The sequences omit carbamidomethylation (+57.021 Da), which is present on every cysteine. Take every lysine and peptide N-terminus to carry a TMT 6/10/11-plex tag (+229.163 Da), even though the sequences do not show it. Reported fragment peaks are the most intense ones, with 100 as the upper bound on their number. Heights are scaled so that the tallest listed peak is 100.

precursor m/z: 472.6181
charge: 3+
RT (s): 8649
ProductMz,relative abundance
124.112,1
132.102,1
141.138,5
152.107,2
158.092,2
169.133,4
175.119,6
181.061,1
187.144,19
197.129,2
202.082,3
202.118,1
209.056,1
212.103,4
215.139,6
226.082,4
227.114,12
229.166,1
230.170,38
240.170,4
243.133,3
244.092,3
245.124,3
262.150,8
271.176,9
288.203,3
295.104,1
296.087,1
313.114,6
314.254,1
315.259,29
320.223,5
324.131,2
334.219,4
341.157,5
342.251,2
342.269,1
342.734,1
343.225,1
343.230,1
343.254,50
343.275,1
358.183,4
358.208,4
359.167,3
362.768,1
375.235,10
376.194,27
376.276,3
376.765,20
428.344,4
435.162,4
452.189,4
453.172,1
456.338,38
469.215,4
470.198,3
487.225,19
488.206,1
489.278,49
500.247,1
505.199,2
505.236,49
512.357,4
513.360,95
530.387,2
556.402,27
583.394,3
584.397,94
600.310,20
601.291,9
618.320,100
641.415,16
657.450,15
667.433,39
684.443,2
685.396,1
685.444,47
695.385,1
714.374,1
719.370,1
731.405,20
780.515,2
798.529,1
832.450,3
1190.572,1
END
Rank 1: ILGATIENSRI, firm
Chemical formula: C59[13C]4H111N16[15N]O19
Calculated monoisotopic mass: 1414.8347 Da
Error: -1.6 ppm
Explained intensity: 76%
Bonds covered: 10 of 10
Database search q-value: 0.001
From protein: Keratin, type I cytoskeletal 19 (KRT19, P08727)
Residues: 141-151
Organism: Homo sapiens
Measured neutral mass: 1414.832 Da
Fragment annotation:
- y5+, 618.320
- b3+, 513.360
- b4+, 584.397
- b1+, 343.254
- y4+, 489.278
- b5+, 685.444
- b5-H2O+, 667.433
- cleaved tag, 230.170
- b2+, 456.338
- a1+, 315.259
- a4+, 556.402
- y5-H2O+, 600.310
- y6+, 731.405
- internal-TI-CO, 187.144
- internal-ENSR, 487.225
- a5+, 657.450
- y3+, 375.235
- y5-NH3+, 601.291
- y2-NH3+, 271.176
- internal-TI, 215.139
- internal-EN-H2O, 226.082
- a2+, 428.344
- y3-NH3+, 358.208
- internal-NSR, 358.183
- internal-IE, 243.133
- y2+, 288.203
- internal-EN, 244.092
- internal-NS, 202.082
- y7+, 832.450
- internal-TI-H2O, 197.129
- b6-H2O+, 780.515
- y6-NH3+, 714.374
- b6+, 798.529
- y1+, 132.102

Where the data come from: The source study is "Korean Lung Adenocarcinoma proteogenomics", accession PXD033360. Organism: Homo sapiens. The sample: material: lung tissue; clinical group: never-smoker lung adenocarcinoma without EGFR or ALK alteration; extract: tryptic peptides, high-pH reversed-phase fraction, global proteome; fraction: 10. Digested with trypsin. Instrument = Q Exactive; fragmentation = HCD.